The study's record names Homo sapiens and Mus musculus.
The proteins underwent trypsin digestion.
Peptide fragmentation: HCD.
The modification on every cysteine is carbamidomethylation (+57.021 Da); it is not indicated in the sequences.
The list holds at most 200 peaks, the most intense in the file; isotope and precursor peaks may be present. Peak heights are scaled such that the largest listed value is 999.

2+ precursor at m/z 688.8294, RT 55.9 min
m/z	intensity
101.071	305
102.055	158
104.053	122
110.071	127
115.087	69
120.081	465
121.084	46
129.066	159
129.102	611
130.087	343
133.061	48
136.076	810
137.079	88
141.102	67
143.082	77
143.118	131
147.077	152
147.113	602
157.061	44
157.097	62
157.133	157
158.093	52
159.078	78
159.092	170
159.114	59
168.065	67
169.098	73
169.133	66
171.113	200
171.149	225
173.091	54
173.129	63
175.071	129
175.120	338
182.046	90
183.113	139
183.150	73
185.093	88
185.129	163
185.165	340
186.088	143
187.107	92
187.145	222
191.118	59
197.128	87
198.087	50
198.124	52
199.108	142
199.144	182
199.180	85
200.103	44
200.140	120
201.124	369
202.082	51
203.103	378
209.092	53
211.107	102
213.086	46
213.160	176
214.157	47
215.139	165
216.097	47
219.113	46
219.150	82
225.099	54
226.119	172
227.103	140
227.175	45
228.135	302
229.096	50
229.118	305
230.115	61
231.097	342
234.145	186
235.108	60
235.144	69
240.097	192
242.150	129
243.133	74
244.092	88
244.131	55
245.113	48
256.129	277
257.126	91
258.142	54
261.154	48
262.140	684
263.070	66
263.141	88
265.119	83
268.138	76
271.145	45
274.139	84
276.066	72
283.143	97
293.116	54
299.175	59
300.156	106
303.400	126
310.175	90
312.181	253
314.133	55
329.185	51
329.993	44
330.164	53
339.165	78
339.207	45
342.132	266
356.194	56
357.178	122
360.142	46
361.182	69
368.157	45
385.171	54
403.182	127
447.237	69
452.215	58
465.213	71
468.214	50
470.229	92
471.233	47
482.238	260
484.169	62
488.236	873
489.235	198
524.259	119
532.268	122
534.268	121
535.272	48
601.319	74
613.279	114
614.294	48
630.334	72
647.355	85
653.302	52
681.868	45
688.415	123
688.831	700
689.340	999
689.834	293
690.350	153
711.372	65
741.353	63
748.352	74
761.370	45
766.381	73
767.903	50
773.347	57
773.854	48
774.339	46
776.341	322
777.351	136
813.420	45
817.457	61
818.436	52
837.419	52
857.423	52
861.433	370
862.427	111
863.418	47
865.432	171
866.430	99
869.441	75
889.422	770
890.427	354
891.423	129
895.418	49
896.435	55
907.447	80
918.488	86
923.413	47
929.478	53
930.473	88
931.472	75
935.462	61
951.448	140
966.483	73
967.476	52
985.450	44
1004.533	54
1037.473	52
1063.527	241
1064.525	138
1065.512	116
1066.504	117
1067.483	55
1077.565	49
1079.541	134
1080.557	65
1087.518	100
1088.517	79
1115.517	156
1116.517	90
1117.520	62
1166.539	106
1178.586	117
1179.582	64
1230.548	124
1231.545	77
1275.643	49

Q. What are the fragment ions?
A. 147.113 y1 +K, 262.140 y2 +D, 488.236 y4 +PE, 601.319 y5 +L, 895.418 y7 +MY, 268.138 b2 +(pyro)-QR, 482.238 b4 +VD, 613.279 b5 +M, 776.341 b6 +Y, 889.422 b7 +L, 1115.517 b9 +PE, 1230.548 b10 +D, 129.102 y1-H2O, 130.087 y1-NH3, 244.131 y2-H2O, 245.113 y2-NH3, 470.229 y4-H2O, 465.213 b4-NH3, 861.433 a7, 688.831 prec^2, 342.132 int. PED, 101.071 immonium Q, 102.055 immonium E, 104.053 immonium M, 136.076 immonium Y, 137.079 immonium Y isotope, 263.141 y2 isotope, 471.233 y4-H2O isotope, 489.235 y4 isotope, 689.340 prec^2 isotope, 777.351 b6 isotope, 890.427 b7 isotope, 891.423 b7 2nd isotope, 1116.517 b9 isotope, 1117.520 b9 2nd isotope, 1231.545 b10 isotope

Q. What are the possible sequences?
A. (pyro)-QRVDMYLPEDK (prob. 99%)

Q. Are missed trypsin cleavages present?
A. Number missed: 1, directly after R2.

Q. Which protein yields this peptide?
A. Sucrase-isomaltase, intestinal (Sis, F8VQM5, Mus musculus), residues 766 to 776.